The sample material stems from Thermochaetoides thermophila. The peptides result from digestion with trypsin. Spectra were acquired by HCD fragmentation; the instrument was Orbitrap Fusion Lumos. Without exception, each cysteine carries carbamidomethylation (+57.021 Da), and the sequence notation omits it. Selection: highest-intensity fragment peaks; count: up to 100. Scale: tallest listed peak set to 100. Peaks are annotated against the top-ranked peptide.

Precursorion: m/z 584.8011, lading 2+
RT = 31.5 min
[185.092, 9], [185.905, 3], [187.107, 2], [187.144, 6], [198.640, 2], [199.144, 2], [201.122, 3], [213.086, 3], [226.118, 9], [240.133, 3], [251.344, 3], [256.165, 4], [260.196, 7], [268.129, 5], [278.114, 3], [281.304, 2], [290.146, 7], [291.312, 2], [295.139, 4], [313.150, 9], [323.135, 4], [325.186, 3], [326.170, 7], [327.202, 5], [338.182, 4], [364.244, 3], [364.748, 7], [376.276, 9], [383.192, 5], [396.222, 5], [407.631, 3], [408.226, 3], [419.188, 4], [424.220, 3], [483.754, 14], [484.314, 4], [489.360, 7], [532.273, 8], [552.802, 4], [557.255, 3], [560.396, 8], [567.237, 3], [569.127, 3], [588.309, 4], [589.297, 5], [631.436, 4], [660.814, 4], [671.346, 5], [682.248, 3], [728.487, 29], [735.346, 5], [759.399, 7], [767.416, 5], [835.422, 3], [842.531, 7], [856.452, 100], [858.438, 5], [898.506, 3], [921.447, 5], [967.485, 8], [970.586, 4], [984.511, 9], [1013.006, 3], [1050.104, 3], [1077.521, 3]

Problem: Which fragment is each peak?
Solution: 185.092 (b2); 226.118 (int(PQ)); 290.146 (y2); 295.139 (b3-H2O); 313.150 (b3); 325.186 (int(PNL)); 419.188 (y3); 483.754 (y8-H2O++); 532.273 (y4); 759.399 (y6); 856.452 (y7); 967.485 (y8-NH3); 984.511 (y8)

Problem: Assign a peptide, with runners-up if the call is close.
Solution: SPQPNLLEDR
Probability correct: 99%

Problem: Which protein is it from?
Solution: Fe2OG dioxygenase domain-containing protein (CTHT_0047190, G0S9U3, Chaetomium thermophilum), residues 352 to 361.

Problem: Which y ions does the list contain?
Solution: y2, y3, y4, y6, y7 and y8.